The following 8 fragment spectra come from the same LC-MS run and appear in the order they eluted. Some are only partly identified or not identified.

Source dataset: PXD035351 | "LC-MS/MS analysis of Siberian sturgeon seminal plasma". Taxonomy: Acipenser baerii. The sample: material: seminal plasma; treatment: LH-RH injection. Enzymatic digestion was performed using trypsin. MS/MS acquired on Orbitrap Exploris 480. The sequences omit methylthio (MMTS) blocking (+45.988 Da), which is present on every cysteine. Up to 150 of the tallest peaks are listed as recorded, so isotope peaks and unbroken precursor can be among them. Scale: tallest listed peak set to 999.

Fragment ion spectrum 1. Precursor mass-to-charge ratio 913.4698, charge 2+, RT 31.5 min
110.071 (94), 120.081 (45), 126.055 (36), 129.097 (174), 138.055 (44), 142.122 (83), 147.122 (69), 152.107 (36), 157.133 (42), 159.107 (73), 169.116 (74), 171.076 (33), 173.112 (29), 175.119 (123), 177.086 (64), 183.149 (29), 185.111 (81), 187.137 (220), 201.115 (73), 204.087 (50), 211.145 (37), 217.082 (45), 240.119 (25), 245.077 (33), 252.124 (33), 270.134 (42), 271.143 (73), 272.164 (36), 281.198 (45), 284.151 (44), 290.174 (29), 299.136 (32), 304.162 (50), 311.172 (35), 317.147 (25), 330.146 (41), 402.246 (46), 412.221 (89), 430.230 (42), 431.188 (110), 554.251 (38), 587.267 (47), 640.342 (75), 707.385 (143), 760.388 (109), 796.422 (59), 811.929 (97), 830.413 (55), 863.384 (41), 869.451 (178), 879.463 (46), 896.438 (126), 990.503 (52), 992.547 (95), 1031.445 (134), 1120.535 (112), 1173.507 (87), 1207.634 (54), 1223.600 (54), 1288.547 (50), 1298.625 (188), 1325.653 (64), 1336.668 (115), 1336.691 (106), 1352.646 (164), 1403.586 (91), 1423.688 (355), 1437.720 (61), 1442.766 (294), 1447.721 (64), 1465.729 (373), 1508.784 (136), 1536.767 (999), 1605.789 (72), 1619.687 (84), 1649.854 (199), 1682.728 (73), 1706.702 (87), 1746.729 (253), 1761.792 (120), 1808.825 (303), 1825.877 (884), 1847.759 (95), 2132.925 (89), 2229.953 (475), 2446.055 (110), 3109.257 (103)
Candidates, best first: {"LPSVQDRPVSQEEALSA": "almost certain"}
Precursor mass error: +1.8 ppm | Termini: one end was not made by the enzyme
Peak annotations:
- 177.086: y2
- 183.149: a2
- 211.145: b2
- 272.164: y3-H2O
- 290.174: y3
- 412.221: internal PSVQ
- 640.342: b6
- 760.388: b14-NH3^2+
- 796.422: b7
- 992.547: b9
- 1207.634: b11
- 1336.691: b12
- 1447.721: b13-H2O
- 1465.729: b13
- 1536.767: b14
- 1649.854: b15

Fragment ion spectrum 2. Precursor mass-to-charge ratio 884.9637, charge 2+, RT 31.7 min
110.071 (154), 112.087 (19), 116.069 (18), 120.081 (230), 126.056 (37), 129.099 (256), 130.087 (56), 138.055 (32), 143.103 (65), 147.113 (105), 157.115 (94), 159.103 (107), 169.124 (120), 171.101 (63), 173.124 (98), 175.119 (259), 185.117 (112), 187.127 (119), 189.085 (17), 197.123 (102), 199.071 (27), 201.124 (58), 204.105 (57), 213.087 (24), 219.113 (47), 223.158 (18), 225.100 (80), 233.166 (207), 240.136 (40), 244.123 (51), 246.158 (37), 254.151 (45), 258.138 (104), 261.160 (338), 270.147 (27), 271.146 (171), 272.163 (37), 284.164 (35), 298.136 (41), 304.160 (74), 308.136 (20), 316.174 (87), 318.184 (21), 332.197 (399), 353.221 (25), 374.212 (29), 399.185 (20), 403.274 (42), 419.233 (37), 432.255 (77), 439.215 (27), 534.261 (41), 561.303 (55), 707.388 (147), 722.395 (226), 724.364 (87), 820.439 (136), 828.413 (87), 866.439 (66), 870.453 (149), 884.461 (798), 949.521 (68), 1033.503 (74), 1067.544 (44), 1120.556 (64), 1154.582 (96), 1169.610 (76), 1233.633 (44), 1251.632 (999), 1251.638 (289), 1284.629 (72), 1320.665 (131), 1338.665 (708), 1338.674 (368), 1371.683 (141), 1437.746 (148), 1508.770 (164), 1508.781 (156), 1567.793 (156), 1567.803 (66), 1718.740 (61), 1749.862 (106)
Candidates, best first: {"TVPVSDGYNLPHAIER isolated at M+1": "highly likely"}
Peak annotations:
- 110.071: imm(H)
- 112.087: imm(R-NH3)
- 175.119: y1
- 201.124: b2
- 304.160: y2
- 722.395: y6
- 724.364: b14-NH3^2+
- 884.461: parent^2+
- 949.521: y8
- 1169.610: y10
- 1284.629: y11
- 1371.683: y12
- 1567.793: y14

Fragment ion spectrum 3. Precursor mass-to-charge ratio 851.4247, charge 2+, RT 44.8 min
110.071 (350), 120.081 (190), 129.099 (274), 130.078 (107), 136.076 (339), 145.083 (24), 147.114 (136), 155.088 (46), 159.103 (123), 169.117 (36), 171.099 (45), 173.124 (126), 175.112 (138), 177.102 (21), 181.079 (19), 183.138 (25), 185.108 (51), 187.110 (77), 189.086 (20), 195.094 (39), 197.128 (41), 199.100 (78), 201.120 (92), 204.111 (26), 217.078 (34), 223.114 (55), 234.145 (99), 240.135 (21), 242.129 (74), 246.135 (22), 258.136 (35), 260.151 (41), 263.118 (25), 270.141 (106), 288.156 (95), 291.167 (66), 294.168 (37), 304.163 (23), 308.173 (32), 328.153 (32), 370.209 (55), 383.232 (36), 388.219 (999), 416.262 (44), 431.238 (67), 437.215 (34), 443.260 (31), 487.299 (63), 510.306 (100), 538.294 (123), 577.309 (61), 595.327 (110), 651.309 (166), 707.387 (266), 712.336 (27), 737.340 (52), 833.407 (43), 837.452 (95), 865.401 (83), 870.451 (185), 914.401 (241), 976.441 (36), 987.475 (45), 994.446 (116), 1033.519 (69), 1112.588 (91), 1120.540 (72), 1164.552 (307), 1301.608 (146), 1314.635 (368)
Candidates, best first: {"SLSIHGIEGAFSDPGSK": "almost certain"}
Precursor mass error: -1.2 ppm | Termini: one end was not made by the enzyme
Peak annotations:
- 110.071: imm(H)
- 120.081: imm(F)
- 147.114: y1
- 201.120: b2
- 234.145: y2
- 270.141: b3-H2O
- 288.156: b3
- 291.167: y3
- 308.173: internal IHG
- 370.209: y4-H2O
- 383.232: b4-H2O
- 388.219: y4
- 437.215: internal HGIE
- 510.306: a5
- 538.294: b5
- 577.309: b6-H2O
- 595.327: b6
- 651.309: y13^2+
- 737.340: y7
- 837.452: b8
- 865.401: y9
- 976.441: y10-H2O
- 994.446: y10
- 1112.588: b11
- 1164.552: y12
- 1301.608: y13
- 1314.635: b13

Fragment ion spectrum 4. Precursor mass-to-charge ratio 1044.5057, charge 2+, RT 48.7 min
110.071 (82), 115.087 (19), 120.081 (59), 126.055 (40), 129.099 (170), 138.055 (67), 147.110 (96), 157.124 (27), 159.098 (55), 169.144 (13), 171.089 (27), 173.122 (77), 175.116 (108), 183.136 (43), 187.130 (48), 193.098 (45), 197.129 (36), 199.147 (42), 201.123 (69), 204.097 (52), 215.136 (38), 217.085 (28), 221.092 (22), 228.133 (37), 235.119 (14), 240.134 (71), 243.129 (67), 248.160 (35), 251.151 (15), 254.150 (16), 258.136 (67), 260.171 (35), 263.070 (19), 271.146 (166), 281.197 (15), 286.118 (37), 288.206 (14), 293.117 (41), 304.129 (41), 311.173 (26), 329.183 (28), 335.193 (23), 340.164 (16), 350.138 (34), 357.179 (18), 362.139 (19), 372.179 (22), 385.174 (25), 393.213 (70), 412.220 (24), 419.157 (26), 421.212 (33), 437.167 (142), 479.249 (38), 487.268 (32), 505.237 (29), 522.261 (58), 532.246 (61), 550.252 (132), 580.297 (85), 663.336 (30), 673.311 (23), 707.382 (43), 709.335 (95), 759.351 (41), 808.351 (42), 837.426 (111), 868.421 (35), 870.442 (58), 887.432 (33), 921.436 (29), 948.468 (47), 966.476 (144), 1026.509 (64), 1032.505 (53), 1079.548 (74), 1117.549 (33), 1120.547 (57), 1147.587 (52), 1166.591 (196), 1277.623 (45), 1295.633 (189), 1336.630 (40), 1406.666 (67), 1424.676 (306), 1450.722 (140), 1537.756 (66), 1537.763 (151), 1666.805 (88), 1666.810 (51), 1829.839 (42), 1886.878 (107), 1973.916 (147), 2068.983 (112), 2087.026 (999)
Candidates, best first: {"ISGYEIEESIEKETSGSTK isolated at M+1": "almost certain"}
Peak annotations:
- 201.123: b2
- 240.134: b3-H2O
- 248.160: y2
- 335.193: y3
- 350.138: internal GYE
- 372.179: internal EIE
- 393.213: a4
- 421.212: b4
- 437.167: internal SGYE
- 479.249: y5
- 532.246: b5-H2O
- 550.252: b5
- 580.297: y6
- 663.336: b6
- 709.335: y7
- 837.426: y8
- 921.436: b8
- 948.468: y9-H2O
- 966.476: y9
- 1079.548: y10
- 1166.591: y11
- 1277.623: y12-H2O
- 1295.633: y12
- 1406.666: y13-H2O
- 1424.676: y13
- 1537.756: y14
- 1666.805: y15
- 1829.839: y16
- 1886.878: y17
- 1973.916: y18

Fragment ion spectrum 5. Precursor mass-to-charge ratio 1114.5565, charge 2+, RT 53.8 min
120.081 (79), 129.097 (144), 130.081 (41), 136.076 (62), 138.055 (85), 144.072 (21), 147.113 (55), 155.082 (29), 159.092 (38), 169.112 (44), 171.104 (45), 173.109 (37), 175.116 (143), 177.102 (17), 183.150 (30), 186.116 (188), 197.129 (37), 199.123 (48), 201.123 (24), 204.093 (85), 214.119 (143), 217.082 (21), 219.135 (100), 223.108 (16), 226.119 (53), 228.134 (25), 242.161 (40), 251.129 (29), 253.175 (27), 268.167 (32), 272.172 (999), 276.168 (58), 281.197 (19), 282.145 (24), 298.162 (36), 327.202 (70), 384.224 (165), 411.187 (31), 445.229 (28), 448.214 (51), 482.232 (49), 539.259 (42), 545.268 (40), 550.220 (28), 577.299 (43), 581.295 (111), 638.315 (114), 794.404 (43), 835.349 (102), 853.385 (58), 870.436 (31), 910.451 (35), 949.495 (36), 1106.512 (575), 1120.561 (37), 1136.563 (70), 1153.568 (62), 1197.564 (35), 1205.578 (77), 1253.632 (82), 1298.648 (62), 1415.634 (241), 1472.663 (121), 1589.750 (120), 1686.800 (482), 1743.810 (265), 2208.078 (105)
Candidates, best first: {"NVLGVGPPSEAVPFSTESADPR isolated at M+2": "almost certain"}
Peak annotations:
- 120.081: imm(F)
- 155.082: internal GP
- 197.129: internal VP
- 214.119: b2
- 217.082: internal SE
- 268.167: internal AVP
- 272.172: y2
- 282.145: internal PPS
- 327.202: b3
- 384.224: b4
- 411.187: internal PPSE
- 545.268: y5
- 581.295: internal PPSEAV
- 1106.512: y10
- 1205.578: y11
- 1589.750: y15
- 1686.800: y16
- 1743.810: y17

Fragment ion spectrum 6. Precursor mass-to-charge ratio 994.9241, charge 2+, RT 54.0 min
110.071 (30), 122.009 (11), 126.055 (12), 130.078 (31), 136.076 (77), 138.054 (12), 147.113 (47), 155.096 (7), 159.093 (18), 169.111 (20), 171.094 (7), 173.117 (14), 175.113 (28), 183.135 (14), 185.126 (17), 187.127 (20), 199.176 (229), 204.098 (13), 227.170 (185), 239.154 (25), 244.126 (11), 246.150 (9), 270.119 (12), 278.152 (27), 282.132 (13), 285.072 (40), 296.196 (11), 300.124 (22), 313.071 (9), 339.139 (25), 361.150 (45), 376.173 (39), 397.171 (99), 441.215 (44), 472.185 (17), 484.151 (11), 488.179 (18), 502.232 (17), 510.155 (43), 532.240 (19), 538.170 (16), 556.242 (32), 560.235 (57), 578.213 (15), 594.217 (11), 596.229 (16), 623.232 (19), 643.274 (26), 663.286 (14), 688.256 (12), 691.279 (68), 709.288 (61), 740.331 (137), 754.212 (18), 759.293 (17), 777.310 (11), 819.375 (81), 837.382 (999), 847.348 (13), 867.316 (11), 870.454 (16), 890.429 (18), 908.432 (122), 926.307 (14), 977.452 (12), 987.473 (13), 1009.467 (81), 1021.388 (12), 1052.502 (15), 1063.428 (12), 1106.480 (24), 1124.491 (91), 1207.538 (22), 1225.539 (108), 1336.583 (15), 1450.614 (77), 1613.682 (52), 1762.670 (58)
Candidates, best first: {"LLCYN(-nh3)GATDTAPPSDYMK": "about even"}
Peak annotations:
- 136.076: imm(Y)
- 147.113: y1
- 278.152: y2
- 376.173: b3
- 397.171: internal PPSD
- 441.215: y3
- 556.242: y4
- 560.235: internal PPSDY
- 643.274: y5
- 691.279: internal PPSDYM
- 740.331: y6
- 819.375: y7-H2O
- 837.382: y7
- 847.348: b8-H2O
- 1009.467: y9
- 1063.428: b10-H2O
- 1106.480: y10-H2O
- 1124.491: y10
- 1207.538: y11-H2O
- 1225.539: y11
- 1336.583: y13-NH3
- 1450.614: y14
- 1613.682: y15
- 1762.670: y16

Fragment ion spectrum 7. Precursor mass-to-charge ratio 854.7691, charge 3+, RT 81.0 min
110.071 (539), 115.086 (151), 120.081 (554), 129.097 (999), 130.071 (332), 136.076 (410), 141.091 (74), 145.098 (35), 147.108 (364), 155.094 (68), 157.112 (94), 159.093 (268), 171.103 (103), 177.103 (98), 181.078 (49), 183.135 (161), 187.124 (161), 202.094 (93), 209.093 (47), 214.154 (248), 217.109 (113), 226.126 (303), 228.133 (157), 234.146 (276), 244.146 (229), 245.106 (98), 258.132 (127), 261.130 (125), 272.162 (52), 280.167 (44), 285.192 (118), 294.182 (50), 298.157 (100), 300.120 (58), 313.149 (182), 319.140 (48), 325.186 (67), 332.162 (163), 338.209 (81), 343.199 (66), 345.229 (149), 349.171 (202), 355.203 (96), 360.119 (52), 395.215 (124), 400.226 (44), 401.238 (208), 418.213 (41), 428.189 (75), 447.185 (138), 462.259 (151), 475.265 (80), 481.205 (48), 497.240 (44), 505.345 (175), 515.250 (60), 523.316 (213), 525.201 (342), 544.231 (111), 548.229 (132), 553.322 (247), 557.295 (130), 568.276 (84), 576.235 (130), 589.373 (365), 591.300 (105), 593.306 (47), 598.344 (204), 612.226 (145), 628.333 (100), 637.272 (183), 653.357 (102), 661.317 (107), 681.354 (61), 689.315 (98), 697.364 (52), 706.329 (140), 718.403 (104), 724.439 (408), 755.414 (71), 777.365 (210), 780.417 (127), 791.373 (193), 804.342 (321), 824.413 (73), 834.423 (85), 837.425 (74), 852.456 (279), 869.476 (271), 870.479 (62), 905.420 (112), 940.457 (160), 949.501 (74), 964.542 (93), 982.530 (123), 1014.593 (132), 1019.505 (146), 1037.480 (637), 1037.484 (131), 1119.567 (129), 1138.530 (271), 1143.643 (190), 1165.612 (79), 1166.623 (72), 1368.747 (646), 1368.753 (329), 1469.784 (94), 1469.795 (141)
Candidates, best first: {"QLLSDLQALNSQLTPYADELN(deam)SK": "highly likely"}
Precursor mass error: -0.2 ppm
Peak annotations:
- 136.076: imm(Y)
- 214.154: a2
- 234.146: y2
- 325.186: internal QLT-H2O
- 332.162: internal PYA
- 338.209: b3-NH3
- 343.199: internal QLT
- 349.171: y3
- 447.185: internal PYAD
- 462.259: y4
- 557.295: b5
- 576.235: internal PYADE
- 591.300: y5
- 653.357: b6-NH3
- 689.315: internal PYADEL
- 706.329: y6
- 777.365: y7
- 852.456: b8-NH3
- 869.476: b8
- 870.479: b8 M+1
- 964.542: b9-H2O
- 1037.480: y9
- 1138.530: y10

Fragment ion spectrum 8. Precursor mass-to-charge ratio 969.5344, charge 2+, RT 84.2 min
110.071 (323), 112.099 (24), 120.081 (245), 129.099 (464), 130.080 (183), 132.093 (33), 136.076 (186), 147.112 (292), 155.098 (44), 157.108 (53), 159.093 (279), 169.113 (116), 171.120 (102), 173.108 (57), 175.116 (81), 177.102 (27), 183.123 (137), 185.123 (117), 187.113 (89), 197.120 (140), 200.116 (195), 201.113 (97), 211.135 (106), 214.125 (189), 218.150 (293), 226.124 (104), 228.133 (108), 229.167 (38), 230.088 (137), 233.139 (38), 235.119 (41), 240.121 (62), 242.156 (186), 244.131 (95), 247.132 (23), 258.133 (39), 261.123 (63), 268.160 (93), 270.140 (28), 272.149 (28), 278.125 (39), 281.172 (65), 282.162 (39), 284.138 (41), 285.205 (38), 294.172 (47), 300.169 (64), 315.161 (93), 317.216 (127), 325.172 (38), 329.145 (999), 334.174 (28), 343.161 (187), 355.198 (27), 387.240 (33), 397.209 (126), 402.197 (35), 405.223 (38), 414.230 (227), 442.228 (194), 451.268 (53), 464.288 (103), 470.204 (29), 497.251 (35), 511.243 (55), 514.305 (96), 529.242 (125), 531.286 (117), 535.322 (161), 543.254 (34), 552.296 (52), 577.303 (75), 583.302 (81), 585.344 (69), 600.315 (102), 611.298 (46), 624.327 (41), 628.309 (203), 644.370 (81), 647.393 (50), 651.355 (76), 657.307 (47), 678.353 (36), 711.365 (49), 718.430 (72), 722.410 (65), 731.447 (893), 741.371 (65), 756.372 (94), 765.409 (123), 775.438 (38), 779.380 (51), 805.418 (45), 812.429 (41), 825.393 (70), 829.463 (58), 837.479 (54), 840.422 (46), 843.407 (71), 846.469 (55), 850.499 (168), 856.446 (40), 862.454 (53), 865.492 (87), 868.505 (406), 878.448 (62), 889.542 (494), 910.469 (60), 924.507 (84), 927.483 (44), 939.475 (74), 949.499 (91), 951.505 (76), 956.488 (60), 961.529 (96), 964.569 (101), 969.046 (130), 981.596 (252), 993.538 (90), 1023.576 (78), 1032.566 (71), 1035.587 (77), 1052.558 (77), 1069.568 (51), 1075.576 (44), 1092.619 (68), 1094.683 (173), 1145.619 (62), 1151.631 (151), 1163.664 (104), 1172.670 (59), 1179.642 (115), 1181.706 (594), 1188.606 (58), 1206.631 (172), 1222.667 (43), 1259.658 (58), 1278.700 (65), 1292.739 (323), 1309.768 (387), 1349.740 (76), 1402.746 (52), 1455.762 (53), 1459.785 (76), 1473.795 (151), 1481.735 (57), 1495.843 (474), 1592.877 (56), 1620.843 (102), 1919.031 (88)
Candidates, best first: {"VNDLWQSLLHPVAFVAK isolated at M+1": "almost certain"}
Peak annotations:
- 110.071: imm(H)
- 120.081: imm(F)
- 147.112: y1
- 159.093: imm(W)
- 218.150: y2
- 235.119: internal HP
- 300.169: internal LW
- 317.216: y3
- 329.145: b3
- 343.161: internal NDL
- 405.223: internal HPVA
- 442.228: b4
- 451.268: internal SLLH
- 464.288: y4
- 514.305: internal PVAFV
- 529.242: internal NDLW
- 535.322: y5
- 543.254: internal DLWQ
- 585.344: internal PVAFVA
- 600.315: a5
- 628.309: b5
- 731.447: y7
- 756.372: b6
- 825.393: b7-H2O
- 843.407: b7
- 868.505: y8
- 939.475: b8-NH3
- 956.488: b8
- 964.569: y9-NH3
- 981.596: y9
- 1052.558: b9-NH3
- 1069.568: b9
- 1094.683: y10
- 1181.706: y11
- 1188.606: b10-H2O
- 1206.631: b10
- 1292.739: y12-NH3
- 1309.768: y12
- 1402.746: b12
- 1455.762: b13-H2O
- 1473.795: b13
- 1495.843: y13
- 1620.843: b14